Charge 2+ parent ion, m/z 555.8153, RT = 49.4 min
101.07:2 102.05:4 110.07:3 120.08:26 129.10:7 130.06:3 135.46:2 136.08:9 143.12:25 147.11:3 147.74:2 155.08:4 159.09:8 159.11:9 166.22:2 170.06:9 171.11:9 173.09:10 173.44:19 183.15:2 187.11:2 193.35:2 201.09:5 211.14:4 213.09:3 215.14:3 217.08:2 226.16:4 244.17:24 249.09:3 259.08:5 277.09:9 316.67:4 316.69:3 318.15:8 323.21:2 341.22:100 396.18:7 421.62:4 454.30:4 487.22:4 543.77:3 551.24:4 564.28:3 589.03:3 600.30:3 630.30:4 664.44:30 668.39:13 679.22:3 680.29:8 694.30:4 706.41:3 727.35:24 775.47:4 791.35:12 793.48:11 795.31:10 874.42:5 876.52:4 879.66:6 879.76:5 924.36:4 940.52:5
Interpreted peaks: 102.05 [imm E], 129.10 [y1-H2O], 143.12 [a2], 147.11 [y1], 171.11 [b2], 183.15 [int. PL-CO], 211.14 [int. PL], 226.16 [y2-H2O], 244.17 [y2], 249.09 [int. M[Oxidation]E-CO], 259.08 [int. M[Oxidation]E-H2O], 277.09 [int. M[Oxidation]E], 318.15 [b3], 323.21 [y3-H2O], 341.22 [y3], 454.30 [y4], 487.22 [int. LM[Oxidation]EP], 664.44 [y6], 706.41 [b7-CH4SO], 775.47 [y7-H2O], 793.48 [y7], 876.52 [y8-CH4SO], 940.52 [y8]
Call: GLM[Oxidation]EPLLPPK [0.99]
Modified residues: oxidation on M3; Formula: C51H87N11O14S; Calculated mass: 1109.6155 Da; Precursor error: +0.5 ppm; Backbone bonds with an ion: 7 of 9; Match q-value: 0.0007; Source protein: Glutaminyl-peptide cyclotransferase-like protein (QPCTL, Q9NXS2); Position in protein: 17-26; Neutral mass: 1109.616 Da

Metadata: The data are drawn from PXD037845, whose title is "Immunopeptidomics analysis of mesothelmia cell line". Derived from Homo sapiens. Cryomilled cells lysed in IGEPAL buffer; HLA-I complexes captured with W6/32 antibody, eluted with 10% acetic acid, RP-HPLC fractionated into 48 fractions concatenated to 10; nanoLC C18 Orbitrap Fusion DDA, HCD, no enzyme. The peptides under study were measured in the absence of a protease digestion step. MS instrument: Orbitrap Fusion.